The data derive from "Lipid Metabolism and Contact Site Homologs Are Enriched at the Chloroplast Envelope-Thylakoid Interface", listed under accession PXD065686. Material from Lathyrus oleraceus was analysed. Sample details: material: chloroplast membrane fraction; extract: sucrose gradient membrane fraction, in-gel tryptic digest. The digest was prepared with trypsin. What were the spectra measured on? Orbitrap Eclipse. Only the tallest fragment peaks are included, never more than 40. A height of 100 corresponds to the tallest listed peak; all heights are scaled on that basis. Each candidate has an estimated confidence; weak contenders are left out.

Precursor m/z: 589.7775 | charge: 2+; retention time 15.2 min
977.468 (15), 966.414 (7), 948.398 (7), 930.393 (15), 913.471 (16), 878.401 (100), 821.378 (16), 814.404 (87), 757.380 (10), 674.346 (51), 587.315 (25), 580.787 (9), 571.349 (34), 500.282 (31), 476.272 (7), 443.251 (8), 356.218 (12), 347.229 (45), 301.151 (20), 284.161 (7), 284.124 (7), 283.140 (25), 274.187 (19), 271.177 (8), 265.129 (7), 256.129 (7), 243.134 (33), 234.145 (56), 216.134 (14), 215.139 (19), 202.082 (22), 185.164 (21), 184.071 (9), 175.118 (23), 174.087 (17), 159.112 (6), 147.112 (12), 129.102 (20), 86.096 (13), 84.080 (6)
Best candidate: NSVGM(ox)SSPEVR
Estimated probability: 0.99
Chemical formula: C46H79N15O19S | Calculated mass: 1177.5397 Da | Matched intensity: 57% | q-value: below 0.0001 | Protein match: Uncharacterized protein (KIW84_040967, A0A9D4XBI3) | Residues: 479-489 | Residues the ladder does not order: N1-S2, P8-E9
Marked peaks:
* 174.09 = a2
* 175.12 = y1
* 184.07 = b2-H2O
* 202.08 = b2
* 274.19 = y2
* 283.14 = b3-H2O
* 284.12 = b3-NH3
* 301.15 = b3
* 500.28 = y4
* 587.32 = y5
* 674.35 = y6
* 757.38 = y7-CH4SO
* 814.40 = y8-CH4SO
* 821.38 = y7
* 878.40 = y8
* 913.47 = y9-CH4SO
* 977.47 = y9